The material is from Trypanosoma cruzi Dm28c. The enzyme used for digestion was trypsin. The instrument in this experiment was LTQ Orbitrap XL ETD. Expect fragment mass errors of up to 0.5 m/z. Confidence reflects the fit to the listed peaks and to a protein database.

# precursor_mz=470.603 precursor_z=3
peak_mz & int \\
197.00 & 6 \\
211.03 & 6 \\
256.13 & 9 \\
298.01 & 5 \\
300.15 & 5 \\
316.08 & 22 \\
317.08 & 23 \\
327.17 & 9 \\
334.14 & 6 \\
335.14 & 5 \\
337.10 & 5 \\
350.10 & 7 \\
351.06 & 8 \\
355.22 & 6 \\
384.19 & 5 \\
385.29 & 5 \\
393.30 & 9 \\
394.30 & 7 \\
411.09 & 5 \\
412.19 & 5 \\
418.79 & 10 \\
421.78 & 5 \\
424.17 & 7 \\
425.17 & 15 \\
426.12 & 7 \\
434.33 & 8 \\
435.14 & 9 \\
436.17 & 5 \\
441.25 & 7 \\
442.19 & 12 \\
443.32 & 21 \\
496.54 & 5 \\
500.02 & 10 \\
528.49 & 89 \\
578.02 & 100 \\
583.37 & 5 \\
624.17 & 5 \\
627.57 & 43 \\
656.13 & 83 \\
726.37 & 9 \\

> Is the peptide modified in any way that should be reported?
Yes, oxidation on M12.

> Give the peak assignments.
578.02 y12^2+
528.49 y11^2+
656.13 y14^2+
627.57 y13^2+
317.08 y3
443.32 y9^2+
500.02 y10^2+
418.79 y13^3+
256.13 b3
327.17 a4
355.22 b4
300.15 y3-NH3

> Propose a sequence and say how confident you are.
VGVVGLGGLGHM[+15.9949]AVK (confidence 98%)

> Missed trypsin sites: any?
None.

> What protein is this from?
Putative NADP-dependent alcohol hydrogenase (C4B63_145g18, A0A2V2UNT1), residues 180 to 194; number of other genes with the same peptide: 7.

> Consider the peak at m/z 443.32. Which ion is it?
Peak m/z 443.32 -> y9^2+: the last 9 residues (GGLGHMAVK), charge 2+.

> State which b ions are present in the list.
b3 and b4.